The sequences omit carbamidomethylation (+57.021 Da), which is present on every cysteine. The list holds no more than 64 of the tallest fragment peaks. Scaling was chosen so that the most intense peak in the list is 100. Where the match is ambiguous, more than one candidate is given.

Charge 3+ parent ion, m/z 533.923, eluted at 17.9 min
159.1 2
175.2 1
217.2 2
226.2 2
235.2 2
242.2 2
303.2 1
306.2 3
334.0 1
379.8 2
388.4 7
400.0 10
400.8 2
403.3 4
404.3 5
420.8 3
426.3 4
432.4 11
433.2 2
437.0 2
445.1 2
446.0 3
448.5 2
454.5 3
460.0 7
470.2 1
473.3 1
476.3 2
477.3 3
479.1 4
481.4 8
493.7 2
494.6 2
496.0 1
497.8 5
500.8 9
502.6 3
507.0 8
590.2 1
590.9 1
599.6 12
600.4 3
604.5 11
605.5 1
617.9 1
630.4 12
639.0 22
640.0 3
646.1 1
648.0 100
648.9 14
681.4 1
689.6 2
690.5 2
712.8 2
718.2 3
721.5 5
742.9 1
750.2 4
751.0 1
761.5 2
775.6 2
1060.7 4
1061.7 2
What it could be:
- TGM(ox)PHGLDKDQTQR - confident
Modified residues: oxidation on M3
Molecular formula: C64H106N22O24S
Intensity explained: 59%
Bonds covered: 10 of 13
Protein: Lipoprotein (MXAN_2710, Q1D8U6)
Observed mass: 1598.747 Da
Peak assignments: b(3) (306.2), y(6)²⁺ (388.4), b(4) (403.3), y(3) (404.3), y(11)³⁺ (432.4), y(7)²⁺ (446.0), b(9)²⁺ (477.3), y(12)³⁺ (481.4), y(8)²⁺ (502.6), y(10)²⁺ (599.6), y(5)-NH3 (630.4), y(11)-H2O²⁺ (639.0), y(11)²⁺ (648.0), y(12)²⁺ (721.5), y(13)²⁺ (750.2), y(9) (1060.7), y(9) iso1 (1061.7)

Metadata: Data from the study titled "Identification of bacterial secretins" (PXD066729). Cell envelopes isolated by mechanical breakage and differential centrifugation, Triton X-100 autolysis, ultracentrifugation, CsCl and sucrose gradients; nozzle-enriched fractions or SDS-PAGE bands trypsin-digested; label-free LC-MS/MS on Orbitrap Elite. Conditions of this sample: material: cell envelope. Protease for the digest: trypsin. The mass spectrometer used was LTQ Orbitrap Elite, with CID as the fragmentation method. Fragment tolerance: 0.5 m/z.